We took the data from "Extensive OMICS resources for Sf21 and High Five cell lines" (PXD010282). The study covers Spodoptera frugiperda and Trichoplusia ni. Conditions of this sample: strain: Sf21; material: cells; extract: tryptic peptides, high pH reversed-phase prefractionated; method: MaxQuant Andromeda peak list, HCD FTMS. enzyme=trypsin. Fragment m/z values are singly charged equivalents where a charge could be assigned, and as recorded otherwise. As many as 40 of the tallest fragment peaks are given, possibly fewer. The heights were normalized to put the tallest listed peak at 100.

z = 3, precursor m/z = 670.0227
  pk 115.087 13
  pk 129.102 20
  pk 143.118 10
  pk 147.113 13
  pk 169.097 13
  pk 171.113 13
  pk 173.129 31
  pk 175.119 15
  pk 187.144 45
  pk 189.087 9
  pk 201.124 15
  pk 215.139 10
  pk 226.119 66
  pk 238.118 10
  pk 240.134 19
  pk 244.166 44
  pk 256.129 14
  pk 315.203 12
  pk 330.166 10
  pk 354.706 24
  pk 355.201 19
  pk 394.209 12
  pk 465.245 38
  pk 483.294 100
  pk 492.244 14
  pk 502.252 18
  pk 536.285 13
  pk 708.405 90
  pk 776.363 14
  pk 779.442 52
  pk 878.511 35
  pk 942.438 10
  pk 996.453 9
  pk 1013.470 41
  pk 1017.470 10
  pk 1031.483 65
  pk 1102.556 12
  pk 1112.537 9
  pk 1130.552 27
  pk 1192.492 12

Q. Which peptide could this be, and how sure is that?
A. TSM(ox)NKPTPSAVVAPQPAAPK, high

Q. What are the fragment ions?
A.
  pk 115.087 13 unassigned
  pk 129.102 20 y1-H2O
  pk 143.118 10 internal AV-CO
  pk 147.113 13 y1
  pk 169.097 13 internal AP
  pk 171.113 13 internal AV
  pk 173.129 31 unassigned
  pk 175.119 15 unassigned
  pk 187.144 45 unassigned
  pk 189.087 9 b2
  pk 201.124 15 unassigned
  pk 215.139 10 unassigned
  pk 226.119 66 internal PQ
  pk 238.118 10 internal PSA-H2O
  pk 240.134 19 internal PAA
  pk 244.166 44 y2
  pk 256.129 14 internal PSA
  pk 315.203 12 y3
  pk 330.166 10 unassigned
  pk 354.706 24 y7^2
  pk 355.201 19 internal PSAV
  pk 394.209 12 internal APQP
  pk 465.245 38 internal PQPAA
  pk 483.294 100 y5
  pk 492.244 14 unassigned
  pk 502.252 18 unassigned
  pk 536.285 13 unassigned
  pk 708.405 90 y7
  pk 776.363 14 b7
  pk 779.442 52 y8
  pk 878.511 35 y9
  pk 942.438 10 b9-H2O
  pk 996.453 9 unassigned
  pk 1013.470 41 b10-H2O
  pk 1017.470 10 unassigned
  pk 1031.483 65 b10
  pk 1102.556 12 a11
  pk 1112.537 9 b11-H2O
  pk 1130.552 27 b11
  pk 1192.492 12 unassigned